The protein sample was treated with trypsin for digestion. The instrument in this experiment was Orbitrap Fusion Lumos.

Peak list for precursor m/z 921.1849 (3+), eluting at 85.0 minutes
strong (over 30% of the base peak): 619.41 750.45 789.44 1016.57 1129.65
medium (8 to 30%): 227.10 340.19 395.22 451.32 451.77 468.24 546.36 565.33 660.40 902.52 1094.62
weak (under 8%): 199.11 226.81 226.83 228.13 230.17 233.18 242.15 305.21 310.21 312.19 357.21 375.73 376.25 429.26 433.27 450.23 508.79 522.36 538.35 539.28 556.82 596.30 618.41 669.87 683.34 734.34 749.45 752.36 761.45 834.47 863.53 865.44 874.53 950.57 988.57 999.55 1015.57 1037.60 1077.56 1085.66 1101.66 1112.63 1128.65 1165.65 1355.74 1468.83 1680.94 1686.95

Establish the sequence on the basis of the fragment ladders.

The precursor has m/z 921.1849 and charge 3+, which gives a neutral mass of 2760.533 Da.

y ions read from the C-terminal end; the starting point is water plus a proton (19.018):
y1 451.32: +432.30 = K(+304.21)
y2 522.36: +71.04 = A
y3 619.41: +97.05 = P
y4 750.45: +131.04 = M
y5 863.53: +113.08 = L/I
y6 950.57: +87.04 = S
y7 1037.60: +87.03 = S
y8 1094.62: +57.02 = G
y9 1165.65: +71.03 = A
Beyond the last y ion, up to the whole peptide (MH+): 1595.89 = a stretch of undetermined residues

With a proton (1.007) as the starting point, the b ladder from the N-terminus reads:
b1 376.25: +375.24 = A with the terminal +304.21
b2 433.27: +57.02 = G
b3 546.36: +113.09 = L/I
b4 660.40: +114.04 = N
b5 789.44: +129.04 = E
b6 902.52: +113.08 = L/I
b7 1016.57: +114.05 = N
b8 1129.65: +113.08 = L/I
b10 1355.74: +226.09 = possibly E + P (order not shown)
b11 1468.83: +113.09 = L/I

From b 1468.83, y 1165.65 and the neutral mass: 128.07 = Q

Combined: (tmtpro)-AGLNELNL[gap 226.09]LQAGSSLMPAK(tmtpro). These steps give only the mass of each gap. Leu and Ile weigh the same, so both are written L.

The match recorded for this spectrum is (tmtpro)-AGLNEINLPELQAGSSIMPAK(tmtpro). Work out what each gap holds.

226.09: PE, 226.095 by calculation
The whole peptide comes to 2760.534 Da, against 2760.533 measured.

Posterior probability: 99%
Peak labels: 199.11 [internal PE-CO], 227.10 [internal PE], 228.13 [internal LN], 242.15 [internal LQ], 305.21 [whole tag], 310.21 [y3++], 340.19 [internal LPE], 375.73 [y4++], 376.25 [b1], 433.27 [b2], 451.32 [y1], 468.24 [internal PELQ], 522.36 [y2], 539.28 [internal PELQA], 546.36 [b3], 596.30 [internal PELQAG], 619.41 [y3], 660.40 [b4], 750.45 [y4], 761.45 [a5], 789.44 [b5], 863.53 [y5], 874.53 [a6], 902.52 [b6], 950.57 [y6], 988.57 [a7], 999.55 [b7-NH3], 1016.57 [b7], 1037.60 [y7], 1094.62 [y8], 1101.66 [a8], 1112.63 [b8-NH3], 1129.65 [b8], 1165.65 [y9], 1355.74 [b10], 1468.83 [b11]